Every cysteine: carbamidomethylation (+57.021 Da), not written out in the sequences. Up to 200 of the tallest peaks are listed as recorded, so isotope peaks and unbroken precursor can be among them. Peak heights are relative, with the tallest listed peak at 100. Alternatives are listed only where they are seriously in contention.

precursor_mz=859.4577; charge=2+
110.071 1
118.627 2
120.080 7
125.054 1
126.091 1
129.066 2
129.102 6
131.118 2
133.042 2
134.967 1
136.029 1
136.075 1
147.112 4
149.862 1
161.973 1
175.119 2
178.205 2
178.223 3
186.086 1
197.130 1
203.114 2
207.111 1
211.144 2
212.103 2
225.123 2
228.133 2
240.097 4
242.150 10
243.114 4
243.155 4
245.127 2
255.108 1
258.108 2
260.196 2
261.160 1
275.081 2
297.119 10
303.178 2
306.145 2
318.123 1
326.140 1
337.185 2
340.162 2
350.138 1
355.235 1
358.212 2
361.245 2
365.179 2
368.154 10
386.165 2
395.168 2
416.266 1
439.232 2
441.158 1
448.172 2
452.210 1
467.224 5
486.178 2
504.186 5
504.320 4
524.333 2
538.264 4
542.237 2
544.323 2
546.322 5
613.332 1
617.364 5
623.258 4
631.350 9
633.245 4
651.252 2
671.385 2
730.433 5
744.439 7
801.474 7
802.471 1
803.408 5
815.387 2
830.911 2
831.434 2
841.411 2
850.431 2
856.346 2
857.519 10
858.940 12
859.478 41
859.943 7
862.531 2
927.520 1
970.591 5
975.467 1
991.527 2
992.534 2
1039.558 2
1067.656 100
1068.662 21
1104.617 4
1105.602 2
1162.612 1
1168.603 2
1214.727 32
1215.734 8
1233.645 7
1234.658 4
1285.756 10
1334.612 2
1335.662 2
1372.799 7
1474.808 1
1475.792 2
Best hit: AGGCSAFPLLLSQLGAR (99%)
Formula: C75H124N22O22S
Calculated mass: 1716.8981 Da
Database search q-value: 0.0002
Order not fixed by the main ion series: A1-G2, G15-A16
Marked peaks: 1067.656 [y10]; 1214.727 [y11]; 1068.662 [y10 isotope]; 857.519 [y8]; 242.150 [int. QL]; 1285.756 [y12]; 631.350 [y6]; 1215.734 [y11 isotope]; 744.439 [y7]; 1372.799 [y13]; 120.080 [imm(F)]; 970.591 [y9]; 504.186 [b6]; 623.258 [a7]; 633.245 [b7-18]; 243.155 [int. QL isotope]; 133.042 [imm(C(cam))]; 175.119 [y1]; 306.145 [int. SAF]; 486.178 [b6-18]; 303.178 [y3]; 850.431 [parent-18^2+]; 129.066 [b2]; 211.144 [int. PL]; 651.252 [b7]; 245.127 [int. FP]; 544.323 [y5]; 275.081 [int. GGC]; 358.212 [int. FPL]; 613.332 [y6-18]; 416.266 [y4]; 186.086 [b3]

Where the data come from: Sample details: run type: standard; material: synthetic tryptic peptide pool. The fragmentation method was HCD, and the measurements were made on Orbitrap Fusion ETD. These are synthetic peptides, not a digest.